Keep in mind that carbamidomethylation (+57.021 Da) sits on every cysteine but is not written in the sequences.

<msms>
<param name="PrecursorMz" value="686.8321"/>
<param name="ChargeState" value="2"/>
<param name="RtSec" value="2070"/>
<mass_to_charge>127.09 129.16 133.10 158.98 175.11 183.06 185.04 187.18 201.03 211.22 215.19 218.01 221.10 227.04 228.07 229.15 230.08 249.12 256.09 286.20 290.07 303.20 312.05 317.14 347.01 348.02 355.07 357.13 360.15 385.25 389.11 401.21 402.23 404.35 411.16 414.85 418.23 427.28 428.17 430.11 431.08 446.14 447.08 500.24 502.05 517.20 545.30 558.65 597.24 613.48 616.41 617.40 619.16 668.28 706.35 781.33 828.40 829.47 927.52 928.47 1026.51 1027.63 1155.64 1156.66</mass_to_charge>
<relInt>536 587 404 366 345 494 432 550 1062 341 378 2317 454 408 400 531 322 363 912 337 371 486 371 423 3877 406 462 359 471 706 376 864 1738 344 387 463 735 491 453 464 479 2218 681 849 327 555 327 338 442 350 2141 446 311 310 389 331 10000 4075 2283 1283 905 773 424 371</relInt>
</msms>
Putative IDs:
1) GCEVVPDVN[+0.9840]VAGR [near certain]
Modifications: deamidation on N9
Molecular formula: C56H93N17O21S
Precursor mass error: +3.2 ppm
Share of listed intensity explained: 67%
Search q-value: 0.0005
Neutral mass: 1371.650 Da
Ions assigned:
175.11	y1
201.03	b2-NH3
218.01	b2
286.20	y3-NH3
303.20	y3
347.01	b3
385.25	y4-NH3
402.23	y4
418.23	a4
446.14	b4
447.08	b4 M+1
500.24	y5-NH3
545.30	b5
616.41	y6
617.40	y6 M+1
828.40	y8
829.47	y8 M+1
927.52	y9
928.47	y9 M+1
1026.51	y10
1155.64	y11
1156.66	y11 M+1

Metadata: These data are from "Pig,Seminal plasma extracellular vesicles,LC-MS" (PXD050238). The origin of the sample is Sus scrofa domesticus. Recorded for this sample: strain: Yorkshire; material: seminal plasma extracellular vesicles; extract: ultracentrifugation-isolated vesicles, urea lysis, FASP trypsin digest. Enzymatic digestion was performed using trypsin. The fragmentation method was HCD, and the measurements were made on Orbitrap Fusion. Fragment tolerance: 0.5 m/z.